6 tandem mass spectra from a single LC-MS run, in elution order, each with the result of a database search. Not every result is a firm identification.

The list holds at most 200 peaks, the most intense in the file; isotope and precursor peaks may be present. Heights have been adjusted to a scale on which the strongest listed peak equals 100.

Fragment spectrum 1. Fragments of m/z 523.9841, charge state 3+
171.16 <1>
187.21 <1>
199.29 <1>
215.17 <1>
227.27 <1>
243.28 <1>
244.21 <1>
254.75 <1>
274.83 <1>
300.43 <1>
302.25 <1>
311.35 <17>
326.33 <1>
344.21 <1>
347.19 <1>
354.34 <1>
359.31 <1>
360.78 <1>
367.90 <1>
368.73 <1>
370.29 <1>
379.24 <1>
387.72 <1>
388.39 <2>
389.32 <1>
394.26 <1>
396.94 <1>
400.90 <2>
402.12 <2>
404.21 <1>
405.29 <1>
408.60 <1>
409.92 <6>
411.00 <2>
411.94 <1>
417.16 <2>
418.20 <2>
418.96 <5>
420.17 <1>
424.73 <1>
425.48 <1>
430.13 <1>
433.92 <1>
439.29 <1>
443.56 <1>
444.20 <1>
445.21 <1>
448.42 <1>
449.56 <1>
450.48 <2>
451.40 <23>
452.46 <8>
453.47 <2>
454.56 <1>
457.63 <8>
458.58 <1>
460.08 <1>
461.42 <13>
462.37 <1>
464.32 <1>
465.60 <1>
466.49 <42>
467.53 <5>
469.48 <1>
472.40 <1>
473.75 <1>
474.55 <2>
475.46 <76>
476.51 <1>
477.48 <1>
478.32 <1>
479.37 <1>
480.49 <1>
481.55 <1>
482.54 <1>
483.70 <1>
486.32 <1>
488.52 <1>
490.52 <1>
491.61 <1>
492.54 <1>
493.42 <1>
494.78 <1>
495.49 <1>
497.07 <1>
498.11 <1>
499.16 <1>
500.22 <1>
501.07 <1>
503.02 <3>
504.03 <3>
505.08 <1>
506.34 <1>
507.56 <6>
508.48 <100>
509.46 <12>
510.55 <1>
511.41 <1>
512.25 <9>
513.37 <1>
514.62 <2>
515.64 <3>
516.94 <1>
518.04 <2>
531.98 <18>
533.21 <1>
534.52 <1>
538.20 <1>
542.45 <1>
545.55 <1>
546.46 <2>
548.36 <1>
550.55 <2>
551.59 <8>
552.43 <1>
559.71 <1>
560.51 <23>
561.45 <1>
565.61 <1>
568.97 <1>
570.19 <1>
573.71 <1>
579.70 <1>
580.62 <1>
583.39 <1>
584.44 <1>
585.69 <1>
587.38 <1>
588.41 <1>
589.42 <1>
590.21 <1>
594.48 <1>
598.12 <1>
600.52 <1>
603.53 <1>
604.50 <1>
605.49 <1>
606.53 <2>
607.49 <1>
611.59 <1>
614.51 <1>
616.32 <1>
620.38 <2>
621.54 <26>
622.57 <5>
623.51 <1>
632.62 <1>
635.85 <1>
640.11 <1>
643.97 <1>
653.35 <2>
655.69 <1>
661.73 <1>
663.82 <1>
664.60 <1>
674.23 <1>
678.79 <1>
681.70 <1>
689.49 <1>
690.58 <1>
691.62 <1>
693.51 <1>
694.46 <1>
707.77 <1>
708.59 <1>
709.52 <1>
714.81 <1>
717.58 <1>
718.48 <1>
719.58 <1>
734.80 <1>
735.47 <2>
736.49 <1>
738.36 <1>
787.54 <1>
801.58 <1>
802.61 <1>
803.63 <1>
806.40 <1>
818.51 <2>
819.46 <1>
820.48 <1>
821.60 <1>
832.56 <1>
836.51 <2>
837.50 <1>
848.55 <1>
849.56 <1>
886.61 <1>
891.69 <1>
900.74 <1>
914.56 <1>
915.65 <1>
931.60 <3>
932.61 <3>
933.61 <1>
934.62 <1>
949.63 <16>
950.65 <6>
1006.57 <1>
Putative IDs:
1. QQHVIETLIGK[TMTpro] | 98%
Molecular formula: C64[13C]7H121N17[15N]2O20; Taxon: Homo sapiens; Order not fixed by the main ion series: Q1-E6
Ion assignments:
311.35  y3 2+
451.40  y1
452.46  y1 13C
466.49  b8-H2O 2+
475.46  b8 2+
508.48  y2
509.46  y2 13C
531.98  b9 2+
551.59  b10-H2O 2+
560.51  b10 2+
621.54  y3
622.57  y3 13C
735.47  b6
736.49  b6 13C
836.51  b7
837.50  b7 13C
931.60  b8-H2O
932.61  b8-NH3
933.61  b8-NH3 13C
949.63  b8
950.65  b8 13C

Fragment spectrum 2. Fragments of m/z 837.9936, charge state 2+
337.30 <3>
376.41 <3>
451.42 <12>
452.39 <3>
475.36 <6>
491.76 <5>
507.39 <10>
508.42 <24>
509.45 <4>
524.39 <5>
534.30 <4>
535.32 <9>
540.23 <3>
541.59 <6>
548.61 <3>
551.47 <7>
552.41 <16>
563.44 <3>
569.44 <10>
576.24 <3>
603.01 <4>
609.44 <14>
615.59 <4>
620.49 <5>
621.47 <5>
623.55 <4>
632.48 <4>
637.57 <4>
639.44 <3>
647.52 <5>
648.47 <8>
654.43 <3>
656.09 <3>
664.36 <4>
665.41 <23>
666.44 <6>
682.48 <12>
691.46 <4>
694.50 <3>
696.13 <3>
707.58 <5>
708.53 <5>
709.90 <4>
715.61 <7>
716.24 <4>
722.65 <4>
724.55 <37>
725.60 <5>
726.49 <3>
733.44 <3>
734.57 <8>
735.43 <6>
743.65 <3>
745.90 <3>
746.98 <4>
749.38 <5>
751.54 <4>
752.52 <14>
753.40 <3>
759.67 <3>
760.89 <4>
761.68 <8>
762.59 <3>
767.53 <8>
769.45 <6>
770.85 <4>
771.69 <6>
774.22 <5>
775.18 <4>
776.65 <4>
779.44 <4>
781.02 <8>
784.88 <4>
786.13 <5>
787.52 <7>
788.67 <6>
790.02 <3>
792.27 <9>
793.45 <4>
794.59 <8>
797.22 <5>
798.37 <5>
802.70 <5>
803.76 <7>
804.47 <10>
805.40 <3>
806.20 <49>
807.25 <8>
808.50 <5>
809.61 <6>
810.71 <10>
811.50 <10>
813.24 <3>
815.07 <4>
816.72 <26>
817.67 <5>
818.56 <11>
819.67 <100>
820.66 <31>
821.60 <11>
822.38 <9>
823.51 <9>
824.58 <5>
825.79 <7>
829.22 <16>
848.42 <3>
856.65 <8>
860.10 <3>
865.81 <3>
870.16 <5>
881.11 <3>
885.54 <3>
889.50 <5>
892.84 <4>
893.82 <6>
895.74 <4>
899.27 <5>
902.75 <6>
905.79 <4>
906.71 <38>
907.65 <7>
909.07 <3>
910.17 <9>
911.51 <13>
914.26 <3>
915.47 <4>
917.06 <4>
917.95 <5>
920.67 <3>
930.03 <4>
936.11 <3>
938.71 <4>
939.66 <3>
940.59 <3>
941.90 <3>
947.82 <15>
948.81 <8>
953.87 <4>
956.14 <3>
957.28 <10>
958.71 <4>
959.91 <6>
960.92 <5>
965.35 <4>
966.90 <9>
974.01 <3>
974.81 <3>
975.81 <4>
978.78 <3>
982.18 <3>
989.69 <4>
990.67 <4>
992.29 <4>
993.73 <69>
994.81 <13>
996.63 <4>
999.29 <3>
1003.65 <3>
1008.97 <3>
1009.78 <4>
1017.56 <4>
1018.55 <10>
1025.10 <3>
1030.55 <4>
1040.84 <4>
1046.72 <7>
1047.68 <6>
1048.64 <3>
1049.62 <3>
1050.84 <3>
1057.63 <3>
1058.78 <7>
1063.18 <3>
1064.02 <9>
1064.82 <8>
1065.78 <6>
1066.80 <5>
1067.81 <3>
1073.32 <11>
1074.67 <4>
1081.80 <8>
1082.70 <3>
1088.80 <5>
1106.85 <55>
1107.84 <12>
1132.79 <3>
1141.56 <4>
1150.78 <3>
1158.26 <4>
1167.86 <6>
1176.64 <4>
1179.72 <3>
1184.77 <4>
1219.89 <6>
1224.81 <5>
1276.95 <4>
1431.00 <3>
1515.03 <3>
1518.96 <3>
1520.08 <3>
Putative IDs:
1. NIGNGIISSPLTGK[TMTpro] | 99%
Molecular formula: C67[13C]7H128N18[15N]2O23; Taxon: Homo sapiens; Order not fixed by the main ion series: G3-N4
Ion assignments:
451.42  y1
452.39  y1 13C
508.42  y2
509.45  y2 13C
551.47  b6-H2O
552.41  b6-NH3
569.44  b6
609.44  y3
665.41  b7-NH3
666.44  b7-NH3 13C
682.48  b7
722.65  y4
724.55  y12 2+
751.54  b8-H2O
752.52  b8-NH3
753.40  b8-NH3 13C
769.45  b8
781.02  y13 2+
819.67  y5
820.66  y5 13C
829.22  prec-H2O 2+
856.65  b9
906.71  y6
907.65  y6 13C
993.73  y7
994.81  y7 13C
1088.80  y8-H2O
1106.85  y8
1107.84  y8 13C
1219.89  y9
1224.81  b13
1276.95  y10

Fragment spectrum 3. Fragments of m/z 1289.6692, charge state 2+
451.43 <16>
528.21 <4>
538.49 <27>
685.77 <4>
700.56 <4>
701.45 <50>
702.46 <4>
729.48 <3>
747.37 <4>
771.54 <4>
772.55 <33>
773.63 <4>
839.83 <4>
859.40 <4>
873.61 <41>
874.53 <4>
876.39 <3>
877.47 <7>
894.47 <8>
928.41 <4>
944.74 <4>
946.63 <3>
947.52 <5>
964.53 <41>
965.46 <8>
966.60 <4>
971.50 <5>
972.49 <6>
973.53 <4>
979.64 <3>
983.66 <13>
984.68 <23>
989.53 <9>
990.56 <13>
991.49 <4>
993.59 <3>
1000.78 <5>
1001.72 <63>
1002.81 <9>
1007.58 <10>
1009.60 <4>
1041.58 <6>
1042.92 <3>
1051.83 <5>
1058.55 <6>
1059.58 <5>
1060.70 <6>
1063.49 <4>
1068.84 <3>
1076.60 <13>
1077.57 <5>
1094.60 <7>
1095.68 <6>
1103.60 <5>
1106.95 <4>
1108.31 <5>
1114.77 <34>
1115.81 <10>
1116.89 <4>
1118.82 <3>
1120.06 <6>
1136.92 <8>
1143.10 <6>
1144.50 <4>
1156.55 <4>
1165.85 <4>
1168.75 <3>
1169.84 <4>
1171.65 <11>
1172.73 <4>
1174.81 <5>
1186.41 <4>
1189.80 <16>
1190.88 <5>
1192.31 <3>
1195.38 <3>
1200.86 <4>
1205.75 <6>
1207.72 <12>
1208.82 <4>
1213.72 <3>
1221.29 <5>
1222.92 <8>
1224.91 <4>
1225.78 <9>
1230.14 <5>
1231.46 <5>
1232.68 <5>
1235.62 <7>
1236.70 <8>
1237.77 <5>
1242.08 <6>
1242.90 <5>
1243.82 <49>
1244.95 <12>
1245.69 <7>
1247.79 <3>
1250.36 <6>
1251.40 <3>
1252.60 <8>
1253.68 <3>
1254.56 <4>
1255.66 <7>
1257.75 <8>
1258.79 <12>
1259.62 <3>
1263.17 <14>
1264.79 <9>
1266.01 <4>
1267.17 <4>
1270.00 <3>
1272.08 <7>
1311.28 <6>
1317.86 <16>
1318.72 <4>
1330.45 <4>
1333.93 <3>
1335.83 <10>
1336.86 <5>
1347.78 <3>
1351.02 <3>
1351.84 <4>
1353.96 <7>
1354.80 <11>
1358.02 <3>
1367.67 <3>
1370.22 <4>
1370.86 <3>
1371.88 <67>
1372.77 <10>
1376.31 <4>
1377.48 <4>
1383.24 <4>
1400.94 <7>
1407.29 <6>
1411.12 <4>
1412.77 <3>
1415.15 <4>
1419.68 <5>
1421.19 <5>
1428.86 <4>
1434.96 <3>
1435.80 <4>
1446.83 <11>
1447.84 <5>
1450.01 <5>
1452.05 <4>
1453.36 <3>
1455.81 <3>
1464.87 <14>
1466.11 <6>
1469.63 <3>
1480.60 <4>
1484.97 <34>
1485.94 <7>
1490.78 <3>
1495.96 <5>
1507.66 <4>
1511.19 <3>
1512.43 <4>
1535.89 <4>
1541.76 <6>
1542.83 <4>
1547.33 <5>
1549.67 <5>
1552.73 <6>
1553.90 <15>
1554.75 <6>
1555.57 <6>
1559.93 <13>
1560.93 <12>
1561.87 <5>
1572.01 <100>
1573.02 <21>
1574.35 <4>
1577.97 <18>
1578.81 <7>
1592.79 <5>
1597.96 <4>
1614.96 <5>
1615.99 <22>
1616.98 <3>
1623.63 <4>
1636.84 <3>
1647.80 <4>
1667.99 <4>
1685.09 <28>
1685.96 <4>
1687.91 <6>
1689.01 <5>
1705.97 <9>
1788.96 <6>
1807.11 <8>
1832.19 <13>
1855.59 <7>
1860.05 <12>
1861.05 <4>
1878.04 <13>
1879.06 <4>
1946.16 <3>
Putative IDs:
1. TEDLSSNFLSLQEIQTAYSK[TMTpro] | 99%
Molecular formula: C107[13C]7H181N25[15N]2O40; Taxon: Homo sapiens; Order not fixed by the main ion series: T1-S6
Ion assignments:
451.43  y1
538.49  y2
701.45  y3
702.46  y3 13C
729.48  b7-H2O
747.37  b7
772.55  y4
773.63  y4 13C
873.61  y5
874.53  y5 13C
877.47  b8-NH3
894.47  b8
979.64  a9
983.66  y6-H2O
984.68  y6-NH3
989.53  b9-H2O
990.56  b9-NH3
991.49  b9-NH3 13C
1001.72  y6
1002.81  y6 13C
1007.58  b9
1076.60  b10-H2O
1094.60  b10
1114.77  y7
1115.81  y7 13C
1189.80  b11-H2O
1190.88  b11-H2O 13C
1207.72  b11
1208.82  b11 13C
1225.78  y8-H2O
1243.82  y8
1244.95  y8 13C
1317.86  b12-H2O
1335.83  b12
1336.86  b12 13C
1354.80  y9-NH3
1371.88  y9
1372.77  y9 13C
1446.83  b13-H2O
1464.87  b13
1484.97  y10
1485.94  y10 13C
1553.90  y11-H2O
1554.75  y11-H2O 13C
1559.93  b14-H2O
1560.93  b14-H2O 13C
1572.01  y11
1573.02  y11 13C
1577.97  b14
1578.81  b14 13C
1685.09  y12
1685.96  y12 13C
1687.91  b15-H2O
1705.97  b15
1788.96  b16-H2O
1832.19  y13
1860.05  b17-H2O
1878.04  b17
1879.06  b17 13C
1946.16  y14

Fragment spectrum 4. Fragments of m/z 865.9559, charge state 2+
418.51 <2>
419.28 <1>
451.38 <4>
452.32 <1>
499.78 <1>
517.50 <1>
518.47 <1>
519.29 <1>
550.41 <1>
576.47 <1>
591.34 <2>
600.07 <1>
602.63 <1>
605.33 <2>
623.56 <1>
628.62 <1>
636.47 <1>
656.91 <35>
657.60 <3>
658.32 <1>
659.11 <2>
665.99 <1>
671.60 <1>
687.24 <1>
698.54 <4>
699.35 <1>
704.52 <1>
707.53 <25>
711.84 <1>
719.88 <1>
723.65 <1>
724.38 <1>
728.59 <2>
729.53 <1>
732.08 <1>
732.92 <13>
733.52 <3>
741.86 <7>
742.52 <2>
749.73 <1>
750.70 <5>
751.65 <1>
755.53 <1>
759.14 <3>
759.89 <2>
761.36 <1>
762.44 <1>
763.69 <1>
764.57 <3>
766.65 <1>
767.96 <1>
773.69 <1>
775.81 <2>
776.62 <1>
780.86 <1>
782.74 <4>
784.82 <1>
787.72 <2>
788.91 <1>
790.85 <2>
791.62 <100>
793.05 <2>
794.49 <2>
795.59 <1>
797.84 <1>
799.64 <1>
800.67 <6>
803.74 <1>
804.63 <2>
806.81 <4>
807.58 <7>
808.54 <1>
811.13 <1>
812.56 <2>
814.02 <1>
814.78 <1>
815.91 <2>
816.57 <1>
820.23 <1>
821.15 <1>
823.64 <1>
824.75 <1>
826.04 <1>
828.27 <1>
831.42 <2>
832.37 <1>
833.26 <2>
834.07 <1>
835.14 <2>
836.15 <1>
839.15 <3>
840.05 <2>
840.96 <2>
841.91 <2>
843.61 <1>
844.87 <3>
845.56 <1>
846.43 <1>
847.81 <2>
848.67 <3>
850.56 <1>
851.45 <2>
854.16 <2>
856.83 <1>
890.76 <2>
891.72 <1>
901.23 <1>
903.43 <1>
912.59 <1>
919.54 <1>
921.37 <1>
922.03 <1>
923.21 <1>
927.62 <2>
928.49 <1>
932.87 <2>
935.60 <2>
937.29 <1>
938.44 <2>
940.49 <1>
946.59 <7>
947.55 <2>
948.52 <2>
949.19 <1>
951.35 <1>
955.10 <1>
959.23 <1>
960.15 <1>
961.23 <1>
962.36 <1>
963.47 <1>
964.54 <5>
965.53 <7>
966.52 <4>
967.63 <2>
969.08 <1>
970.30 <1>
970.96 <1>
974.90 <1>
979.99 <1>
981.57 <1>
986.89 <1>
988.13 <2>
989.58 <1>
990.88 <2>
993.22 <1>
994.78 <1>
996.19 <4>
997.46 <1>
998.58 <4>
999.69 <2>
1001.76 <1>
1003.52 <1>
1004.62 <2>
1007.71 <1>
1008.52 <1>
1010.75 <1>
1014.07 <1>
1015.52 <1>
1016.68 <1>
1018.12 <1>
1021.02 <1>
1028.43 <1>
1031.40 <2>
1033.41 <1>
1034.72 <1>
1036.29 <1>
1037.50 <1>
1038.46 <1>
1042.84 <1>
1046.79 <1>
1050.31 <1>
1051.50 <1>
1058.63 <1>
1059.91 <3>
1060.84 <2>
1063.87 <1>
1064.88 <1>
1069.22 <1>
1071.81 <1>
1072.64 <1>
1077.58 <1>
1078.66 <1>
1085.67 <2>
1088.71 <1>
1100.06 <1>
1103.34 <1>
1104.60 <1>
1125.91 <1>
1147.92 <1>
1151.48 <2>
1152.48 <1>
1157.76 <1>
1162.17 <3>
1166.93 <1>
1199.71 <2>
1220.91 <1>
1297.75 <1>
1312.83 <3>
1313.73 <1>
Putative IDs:
1. [TMTpro]-EMAQYASNITSVL | 75%
2. none of these | 25%
Ion assignments:
707.53  b10 2+
733.52  y7
764.57  b4
927.62  b5
928.49  b5 13C
998.58  b6
999.69  b6 13C
1312.83  b9
1313.73  b9 13C

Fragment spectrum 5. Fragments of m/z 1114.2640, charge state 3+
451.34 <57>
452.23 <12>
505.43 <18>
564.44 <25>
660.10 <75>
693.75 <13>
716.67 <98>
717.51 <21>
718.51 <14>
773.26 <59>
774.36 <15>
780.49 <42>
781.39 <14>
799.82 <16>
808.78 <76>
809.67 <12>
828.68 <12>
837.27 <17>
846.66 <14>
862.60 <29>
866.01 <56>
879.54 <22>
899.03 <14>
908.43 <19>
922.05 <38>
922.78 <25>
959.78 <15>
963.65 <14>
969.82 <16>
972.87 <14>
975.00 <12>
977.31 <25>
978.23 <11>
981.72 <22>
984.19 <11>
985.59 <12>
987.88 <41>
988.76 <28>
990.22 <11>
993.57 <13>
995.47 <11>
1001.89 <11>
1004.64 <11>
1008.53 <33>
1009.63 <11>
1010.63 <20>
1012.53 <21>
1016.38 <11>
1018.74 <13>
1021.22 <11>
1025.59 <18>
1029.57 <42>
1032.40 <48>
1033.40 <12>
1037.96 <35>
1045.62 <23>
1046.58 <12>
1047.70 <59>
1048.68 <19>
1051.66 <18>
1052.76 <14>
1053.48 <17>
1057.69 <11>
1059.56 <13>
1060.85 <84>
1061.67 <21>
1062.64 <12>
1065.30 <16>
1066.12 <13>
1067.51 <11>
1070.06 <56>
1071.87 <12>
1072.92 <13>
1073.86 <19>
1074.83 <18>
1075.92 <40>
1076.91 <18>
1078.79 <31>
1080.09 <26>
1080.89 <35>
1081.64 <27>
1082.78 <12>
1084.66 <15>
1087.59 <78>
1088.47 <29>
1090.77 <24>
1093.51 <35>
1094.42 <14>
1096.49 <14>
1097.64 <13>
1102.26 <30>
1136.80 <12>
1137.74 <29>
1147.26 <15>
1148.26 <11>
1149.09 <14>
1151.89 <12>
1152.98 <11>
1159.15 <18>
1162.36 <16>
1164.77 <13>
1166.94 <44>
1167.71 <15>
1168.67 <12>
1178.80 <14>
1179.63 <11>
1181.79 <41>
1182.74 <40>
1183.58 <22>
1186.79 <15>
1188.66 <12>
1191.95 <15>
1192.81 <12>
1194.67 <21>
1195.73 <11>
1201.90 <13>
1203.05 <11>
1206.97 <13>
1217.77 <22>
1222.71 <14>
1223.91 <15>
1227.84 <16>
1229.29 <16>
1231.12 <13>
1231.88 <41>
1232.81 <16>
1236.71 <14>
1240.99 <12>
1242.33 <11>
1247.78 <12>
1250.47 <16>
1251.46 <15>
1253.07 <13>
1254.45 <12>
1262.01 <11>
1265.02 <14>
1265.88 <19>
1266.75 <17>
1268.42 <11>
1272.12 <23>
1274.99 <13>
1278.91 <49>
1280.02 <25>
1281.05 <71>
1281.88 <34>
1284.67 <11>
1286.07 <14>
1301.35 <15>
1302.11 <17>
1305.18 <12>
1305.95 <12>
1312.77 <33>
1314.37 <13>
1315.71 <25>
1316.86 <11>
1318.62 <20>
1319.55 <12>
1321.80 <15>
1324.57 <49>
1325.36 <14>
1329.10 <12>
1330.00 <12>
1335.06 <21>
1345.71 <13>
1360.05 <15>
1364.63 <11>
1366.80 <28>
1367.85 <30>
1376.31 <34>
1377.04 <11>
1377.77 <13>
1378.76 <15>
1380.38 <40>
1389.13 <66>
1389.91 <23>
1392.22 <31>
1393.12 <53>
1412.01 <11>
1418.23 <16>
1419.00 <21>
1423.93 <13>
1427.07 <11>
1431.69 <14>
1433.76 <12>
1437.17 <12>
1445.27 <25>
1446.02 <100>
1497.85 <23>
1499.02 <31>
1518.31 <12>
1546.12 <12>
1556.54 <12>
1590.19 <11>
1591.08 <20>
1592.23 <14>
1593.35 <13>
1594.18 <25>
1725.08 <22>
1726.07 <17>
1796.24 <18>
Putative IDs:
1. [TMTpro]-SIPDTYAEHLIAGGLMTQEEVSEIK[TMTpro] selected as M+1 | 20%
2. [TMTpro]-SIPDTYAEHLIAGGLMTQ[Deamidated]EEVSEIK[TMTpro] | 20%
3. none of these | 60%
A deamidated peptide is hard to tell from a heavier isotope of the unmodified one.
Ion assignments (top candidate):
451.34  y1
452.23  y1 13C
505.43  b2
564.44  y2
660.10  b9 2+
716.67  b10 2+
773.26  b11 2+
780.49  y4
781.39  y4 13C
808.78  b12 2+
879.54  y5
922.05  b15 2+
987.88  b16 2+
1008.53  y6
1009.63  y6 13C
1037.96  b17 2+
1080.09  y17 2+
1102.26  b18 2+
1137.74  y7
1166.94  b19 2+
1181.79  b8
1231.12  b20 2+
1281.05  b21 2+
1318.62  b9
1319.55  b9 13C
1324.57  b22 2+
1366.80  y9
1367.85  y9 13C
1389.13  b23 2+
1418.23  y23 2+
1431.69  b10
1445.27  b24 2+
1497.85  y10

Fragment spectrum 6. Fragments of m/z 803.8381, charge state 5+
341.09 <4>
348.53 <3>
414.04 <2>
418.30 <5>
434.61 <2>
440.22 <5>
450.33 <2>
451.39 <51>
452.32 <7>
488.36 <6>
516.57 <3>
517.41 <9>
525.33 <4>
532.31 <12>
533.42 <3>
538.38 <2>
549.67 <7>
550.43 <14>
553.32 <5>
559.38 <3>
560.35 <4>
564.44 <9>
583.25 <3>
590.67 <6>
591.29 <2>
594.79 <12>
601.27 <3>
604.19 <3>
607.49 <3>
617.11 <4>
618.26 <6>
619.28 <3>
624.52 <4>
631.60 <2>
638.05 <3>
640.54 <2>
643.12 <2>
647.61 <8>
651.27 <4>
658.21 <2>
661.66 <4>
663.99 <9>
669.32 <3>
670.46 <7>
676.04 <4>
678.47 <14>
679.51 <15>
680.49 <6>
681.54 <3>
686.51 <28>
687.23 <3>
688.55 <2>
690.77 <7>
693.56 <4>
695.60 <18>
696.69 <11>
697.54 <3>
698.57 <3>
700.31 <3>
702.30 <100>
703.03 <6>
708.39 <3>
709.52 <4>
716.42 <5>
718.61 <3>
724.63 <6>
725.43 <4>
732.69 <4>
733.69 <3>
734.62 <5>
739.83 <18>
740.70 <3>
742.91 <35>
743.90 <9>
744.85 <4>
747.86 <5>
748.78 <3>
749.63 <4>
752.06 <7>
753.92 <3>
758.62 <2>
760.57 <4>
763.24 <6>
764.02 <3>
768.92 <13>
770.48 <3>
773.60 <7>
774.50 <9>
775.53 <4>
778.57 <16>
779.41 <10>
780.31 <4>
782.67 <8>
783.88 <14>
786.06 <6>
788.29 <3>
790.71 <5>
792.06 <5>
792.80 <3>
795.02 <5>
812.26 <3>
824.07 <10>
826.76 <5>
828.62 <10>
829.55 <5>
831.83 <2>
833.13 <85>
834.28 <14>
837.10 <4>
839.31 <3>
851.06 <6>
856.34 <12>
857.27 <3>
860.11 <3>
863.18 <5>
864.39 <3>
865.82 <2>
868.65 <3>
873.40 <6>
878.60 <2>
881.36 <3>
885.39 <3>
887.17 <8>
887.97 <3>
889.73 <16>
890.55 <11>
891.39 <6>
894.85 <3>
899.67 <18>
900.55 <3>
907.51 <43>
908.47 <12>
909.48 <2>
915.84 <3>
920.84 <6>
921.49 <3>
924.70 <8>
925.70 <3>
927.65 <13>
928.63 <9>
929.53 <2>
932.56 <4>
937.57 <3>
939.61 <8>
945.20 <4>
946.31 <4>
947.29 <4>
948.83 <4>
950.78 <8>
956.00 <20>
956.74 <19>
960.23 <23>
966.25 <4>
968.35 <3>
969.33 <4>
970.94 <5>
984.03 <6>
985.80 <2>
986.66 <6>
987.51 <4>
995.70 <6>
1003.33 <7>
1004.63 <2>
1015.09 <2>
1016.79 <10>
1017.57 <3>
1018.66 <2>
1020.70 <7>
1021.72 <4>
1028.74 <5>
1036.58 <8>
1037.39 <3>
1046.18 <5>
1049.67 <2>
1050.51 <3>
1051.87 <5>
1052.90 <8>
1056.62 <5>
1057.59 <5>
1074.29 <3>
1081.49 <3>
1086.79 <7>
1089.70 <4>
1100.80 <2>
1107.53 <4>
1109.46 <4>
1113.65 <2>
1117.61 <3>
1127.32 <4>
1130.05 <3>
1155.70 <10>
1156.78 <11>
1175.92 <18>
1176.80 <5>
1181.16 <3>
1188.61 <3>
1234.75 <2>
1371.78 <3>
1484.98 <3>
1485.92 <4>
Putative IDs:
1. [TMTpro]-K[TMTpro]EPVGDDESVPENVLSFDDLTADALANLK[TMTpro] selected as M+1 | 95%
Molecular formula: C158[13C]21H288N36[15N]6O60; Taxon: Homo sapiens; Order not fixed by the main ion series: K1-V4, G5-D6, D7-E8, P11-V14, S16-F17, D18-A26
Ion assignments:
451.39  y1
452.32  y1 13C
532.31  b4 2+
564.44  y2
678.47  y3
739.83  b8 2+
782.67  y12 2+
783.88  b9 2+
833.13  b10 2+
899.67  y14 2+
956.00  y15 2+
1052.90  b14 2+
1175.92  y19 2+
1234.75  b6

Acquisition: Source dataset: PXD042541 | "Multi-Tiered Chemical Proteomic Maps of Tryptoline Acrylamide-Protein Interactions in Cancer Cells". The sample material stems from Homo sapiens. The study maps protein targets of stereochemically defined, alkyne-tagged tryptoline acrylamide electrophiles (stereoprobes) in human cancer cells. It combines protein-directed and cysteine-directed activity-based protein profiling of compound-treated cells. Each run appears to combine several compound treatments in one multiplexed sample. Sample details: strain: Ramos; material: cells. Enzyme: trypsin. The experiment used CID for fragmentation. Fragment m/z values are accurate only to about 0.5.